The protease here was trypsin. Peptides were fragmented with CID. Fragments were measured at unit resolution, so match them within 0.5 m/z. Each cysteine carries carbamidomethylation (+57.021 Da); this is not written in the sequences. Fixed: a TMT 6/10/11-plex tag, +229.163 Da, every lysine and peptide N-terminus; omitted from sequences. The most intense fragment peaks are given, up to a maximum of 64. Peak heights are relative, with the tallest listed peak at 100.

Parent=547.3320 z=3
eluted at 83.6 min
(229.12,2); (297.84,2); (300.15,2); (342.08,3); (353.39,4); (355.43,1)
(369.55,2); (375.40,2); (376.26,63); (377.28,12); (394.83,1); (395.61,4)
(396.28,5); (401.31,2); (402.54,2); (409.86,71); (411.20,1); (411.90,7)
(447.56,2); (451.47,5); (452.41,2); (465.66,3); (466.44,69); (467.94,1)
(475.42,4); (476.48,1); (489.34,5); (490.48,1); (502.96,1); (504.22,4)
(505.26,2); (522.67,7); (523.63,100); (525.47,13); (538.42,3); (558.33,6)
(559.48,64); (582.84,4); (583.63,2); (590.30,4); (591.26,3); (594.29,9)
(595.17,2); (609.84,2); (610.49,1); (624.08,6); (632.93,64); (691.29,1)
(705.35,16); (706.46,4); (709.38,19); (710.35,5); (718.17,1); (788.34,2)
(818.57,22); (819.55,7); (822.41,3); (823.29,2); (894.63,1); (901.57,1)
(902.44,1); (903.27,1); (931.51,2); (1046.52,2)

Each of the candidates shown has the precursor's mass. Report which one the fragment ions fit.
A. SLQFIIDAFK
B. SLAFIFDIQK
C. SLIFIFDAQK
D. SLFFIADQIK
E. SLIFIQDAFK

A, sequence SLQFIIDAFK. Number of matched b and y ions: 14 for A, 2 for B, 3 for C, 3 for D and 9 for E.

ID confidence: 99%
Identified fragments: y1 376.26, y1 13C 377.28, b5++ 409.86, y5++ 411.90, b6++ 466.44, b7++ or y2 523.63, b3 558.33, b8++ 559.48, y3 594.29, y3 13C 595.17, b9++ 632.93, b4 705.35, b4 13C 706.46, y4 709.38, y4 13C 710.35, b5 818.57, b5 13C 819.55, y5 822.41, y5 13C 823.29, b7 1046.52